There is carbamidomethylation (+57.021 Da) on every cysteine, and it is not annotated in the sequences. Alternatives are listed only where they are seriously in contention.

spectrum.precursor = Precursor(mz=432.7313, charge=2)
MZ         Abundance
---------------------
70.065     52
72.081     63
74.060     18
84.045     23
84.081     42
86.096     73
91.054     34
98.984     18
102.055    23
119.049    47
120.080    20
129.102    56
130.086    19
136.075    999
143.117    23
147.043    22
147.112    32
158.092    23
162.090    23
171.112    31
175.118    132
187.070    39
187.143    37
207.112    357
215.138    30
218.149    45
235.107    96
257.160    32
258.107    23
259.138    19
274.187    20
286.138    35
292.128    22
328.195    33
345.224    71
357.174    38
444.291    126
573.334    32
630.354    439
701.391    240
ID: YAGEVAVR (prob. 99%)
Elemental formula: C38H61N11O12
Calculated monoisotopic mass: 863.4501 Da
Precursor error: -2.4 ppm
Matched intensity: 83%
Bond coverage: 7 of 7
Protein's organism: Mytilus edulis
Annotation: immonium V = 72.08, immonium E-H2O = 84.05, immonium E = 102.06, immonium Y = 136.08, internal-VA-CO = 143.12, y1-NH3 = 158.09, internal-VA = 171.11, y1 = 175.12, internal-GE = 187.07, a2 = 207.11, b2 = 235.11, y2-NH3 = 257.16, internal-AGE = 258.11, y2 = 274.19, internal-GEV = 286.14, b3 = 292.13, y3-NH3 = 328.20, y3 = 345.22, internal-AGEV = 357.17, y4 = 444.29, y5 = 573.33, y6 = 630.35, y7 = 701.39

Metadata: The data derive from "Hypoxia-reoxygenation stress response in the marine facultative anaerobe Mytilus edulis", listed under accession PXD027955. Species sampled: Mytilus edulis. Experimental condition: material: digestive gland mitochondria; extract: phosphoprotein enrichment; treatment: normoxic control. The peptides come from proteins digested with trypsin. Data acquired on Q Exactive.